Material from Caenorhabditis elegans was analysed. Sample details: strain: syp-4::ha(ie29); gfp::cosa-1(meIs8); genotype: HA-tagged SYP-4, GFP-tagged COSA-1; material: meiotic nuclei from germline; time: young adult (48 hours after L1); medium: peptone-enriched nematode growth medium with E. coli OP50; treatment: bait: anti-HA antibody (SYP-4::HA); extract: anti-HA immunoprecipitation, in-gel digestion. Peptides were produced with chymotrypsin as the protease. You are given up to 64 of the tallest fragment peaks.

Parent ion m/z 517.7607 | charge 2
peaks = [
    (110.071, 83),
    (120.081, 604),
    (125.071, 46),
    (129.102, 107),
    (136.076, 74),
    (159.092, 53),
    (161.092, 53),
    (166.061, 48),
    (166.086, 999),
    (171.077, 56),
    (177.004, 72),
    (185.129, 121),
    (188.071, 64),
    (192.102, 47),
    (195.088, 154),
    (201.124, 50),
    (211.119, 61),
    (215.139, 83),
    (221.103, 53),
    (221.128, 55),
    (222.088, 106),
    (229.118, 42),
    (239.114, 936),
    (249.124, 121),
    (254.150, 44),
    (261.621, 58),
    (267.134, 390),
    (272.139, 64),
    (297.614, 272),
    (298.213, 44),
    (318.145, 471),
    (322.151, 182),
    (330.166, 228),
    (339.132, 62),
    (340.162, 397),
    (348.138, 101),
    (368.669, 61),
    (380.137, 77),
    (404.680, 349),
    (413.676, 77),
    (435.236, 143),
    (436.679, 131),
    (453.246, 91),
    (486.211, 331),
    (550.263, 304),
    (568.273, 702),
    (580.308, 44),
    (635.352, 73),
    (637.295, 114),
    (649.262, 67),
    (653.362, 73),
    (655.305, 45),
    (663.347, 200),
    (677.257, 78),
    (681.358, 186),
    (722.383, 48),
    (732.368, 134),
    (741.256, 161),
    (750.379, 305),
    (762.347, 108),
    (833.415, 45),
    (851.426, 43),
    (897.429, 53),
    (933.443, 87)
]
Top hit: THTIDLSTF
Reliability: almost certain
Mods: none | Mass error: -1.1 ppm | Intensity explained: 60% | Bond coverage: 7 of 8 | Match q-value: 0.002 | Species: Caenorhabditis elegans
What each peak is: 110.071 imm(H) | 120.081 imm(F) | 166.086 y1+ | 201.124 int LS | 211.119 a2+ | 215.139 int TI | 221.103 b2-H2O+ | 229.118 int ID | 239.114 b2+ | 249.124 y2-H2O+ | 267.134 y2+ | 322.151 b3-H2O+ | 330.166 int TID | 340.162 b3+ | 435.236 b4-H2O+ | 453.246 b4+ | 550.263 b5-H2O+ | 568.273 b5+ | 653.362 a6+ | 663.347 b6-H2O+ | 681.358 b6+ | 750.379 b7-H2O+ | 851.426 b8-H2O+